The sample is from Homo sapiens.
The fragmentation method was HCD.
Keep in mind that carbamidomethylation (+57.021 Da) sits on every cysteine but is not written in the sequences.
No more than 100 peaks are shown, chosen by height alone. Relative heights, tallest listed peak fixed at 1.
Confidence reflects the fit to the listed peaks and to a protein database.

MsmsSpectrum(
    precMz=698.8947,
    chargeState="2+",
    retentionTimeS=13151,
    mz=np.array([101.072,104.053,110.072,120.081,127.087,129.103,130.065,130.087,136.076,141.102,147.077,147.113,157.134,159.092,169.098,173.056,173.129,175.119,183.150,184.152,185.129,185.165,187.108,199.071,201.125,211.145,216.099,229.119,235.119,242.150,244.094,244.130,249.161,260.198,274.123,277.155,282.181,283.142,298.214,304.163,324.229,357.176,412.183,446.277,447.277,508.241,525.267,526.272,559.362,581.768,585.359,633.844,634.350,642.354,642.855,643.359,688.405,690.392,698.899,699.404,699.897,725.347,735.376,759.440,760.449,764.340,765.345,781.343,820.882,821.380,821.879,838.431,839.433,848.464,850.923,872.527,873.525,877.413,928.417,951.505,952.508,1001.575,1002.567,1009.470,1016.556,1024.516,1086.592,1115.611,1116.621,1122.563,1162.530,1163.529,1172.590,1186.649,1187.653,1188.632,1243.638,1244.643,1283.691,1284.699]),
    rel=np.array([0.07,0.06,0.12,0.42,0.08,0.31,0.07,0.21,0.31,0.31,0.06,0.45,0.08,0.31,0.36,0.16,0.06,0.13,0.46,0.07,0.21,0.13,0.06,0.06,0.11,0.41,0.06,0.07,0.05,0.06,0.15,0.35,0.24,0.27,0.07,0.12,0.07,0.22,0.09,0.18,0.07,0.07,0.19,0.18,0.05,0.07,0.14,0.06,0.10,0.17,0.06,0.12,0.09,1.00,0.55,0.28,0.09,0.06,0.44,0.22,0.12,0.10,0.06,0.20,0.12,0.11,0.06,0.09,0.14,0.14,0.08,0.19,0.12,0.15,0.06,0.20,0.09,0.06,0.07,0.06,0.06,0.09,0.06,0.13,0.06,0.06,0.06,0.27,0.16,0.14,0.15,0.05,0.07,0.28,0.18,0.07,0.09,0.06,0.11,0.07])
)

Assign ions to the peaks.
147.113 y1, 260.198 y2, 446.277 y3, 559.362 y4, 688.405 y5, 759.440 y6, 872.527 y7, 1001.575 y8, 1115.611 y9, 1186.649 y10, 1283.691 y11, 642.354 y11^2, 211.145 b2, 282.181 b3, 525.267 b5, 838.431 b8, 129.103 y1-H2O, 130.087 y1-NH3, 633.844 y11-NH3^2, 508.241 b5-NH3, 183.150 a2, 698.899 parent^2, 141.102 internal-PA-CO, 157.134 internal-LA-CO, 169.098 internal-PA, 185.129 internal-LA, 216.099 internal-NQ[Deamidated]-CO, 244.094 internal-NQ[Deamidated], 283.142 internal-PAN, 357.176 internal-NQ[Deamidated]L, 412.183 internal-PANQ[Deamidated], 159.092 imm. W, 184.152 a2 iso1, 447.277 y3 iso1, 526.272 b5 iso1, 634.350 y11-NH3^2 iso1, 642.855 y11^2 iso1, 643.359 y11^2 iso2, 699.404 parent^2 iso1, 760.449 y6 iso1, 839.433 b8 iso1, 873.525 y7 iso1, 1116.621 y9 iso1, 1187.653 y10 iso1, 1284.699 y11 iso1

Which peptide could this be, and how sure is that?
IPANQ[Deamidated]LAELWLK
Estimated confidence: very likely, 95%

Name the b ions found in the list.
b2, b3, b5 and b8.

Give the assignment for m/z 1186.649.
The ion y10 accounts for m/z 1186.649: the last 10 residues (ANQLAELWLK), charge 1+.

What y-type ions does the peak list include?
y1, y2, y3, y4, y5, y6, y7, y8, y9, y10 and y11.